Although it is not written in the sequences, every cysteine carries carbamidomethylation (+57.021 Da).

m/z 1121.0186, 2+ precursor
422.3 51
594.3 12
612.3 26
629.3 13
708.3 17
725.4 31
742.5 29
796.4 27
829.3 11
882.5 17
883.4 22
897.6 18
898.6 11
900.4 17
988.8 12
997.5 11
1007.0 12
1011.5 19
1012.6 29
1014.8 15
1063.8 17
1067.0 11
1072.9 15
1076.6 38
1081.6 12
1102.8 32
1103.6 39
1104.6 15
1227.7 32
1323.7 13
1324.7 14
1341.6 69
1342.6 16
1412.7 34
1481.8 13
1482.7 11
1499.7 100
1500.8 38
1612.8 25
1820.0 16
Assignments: 422.3 = y(4) | 612.3 = b(6)-NH3 | 629.3 = b(6) | 725.4 = b(7)-NH3 | 742.5 = b(7) | 796.4 = y(7) | 829.3 = b(8) | 882.5 = b(9)-H2O | 883.4 = b(9)-NH3 | 897.6 = y(8) | 898.6 = y(8) isotope | 900.4 = b(9) | 997.5 = b(10)-NH3 | 1011.5 = y(9) | 1014.8 = b(10) | 1227.7 = y(11) | 1323.7 = y(12)-H2O | 1324.7 = y(12)-NH3 | 1341.6 = y(12) | 1342.6 = y(12) isotope | 1412.7 = y(13) | 1481.8 = y(14)-H2O | 1482.7 = y(14)-H2O isotope | 1499.7 = y(14) | 1500.8 = y(14) isotope | 1612.8 = y(15) | 1820.0 = b(17)
Suggested sequence: ISNANEISANTN(+0.98)NTCTISTSK (possible, 55%); or ISNANEISANTNN(+0.98)TCTISTSK (unlikely, 30%); or another sequence or form (unlikely, 15%)
Protein match: SWI/SNF global transcription activator complex subunit SWP82 (SWP82, P43554) | Residues: 249-269 | Species: Saccharomyces cerevisiae | Neutral mass: 2240.023 Da

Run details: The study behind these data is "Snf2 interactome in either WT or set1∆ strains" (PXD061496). Sample source (organism): Saccharomyces cerevisiae. Conditions of this sample: material: Snf2-GFP affinity purification; extract: GFP nanobody pull-down, in-gel trypsin digest. Digestion was done with trypsin. Data acquired on Orbitrap Fusion. Fragments were measured at unit resolution, so match them within 0.5 m/z.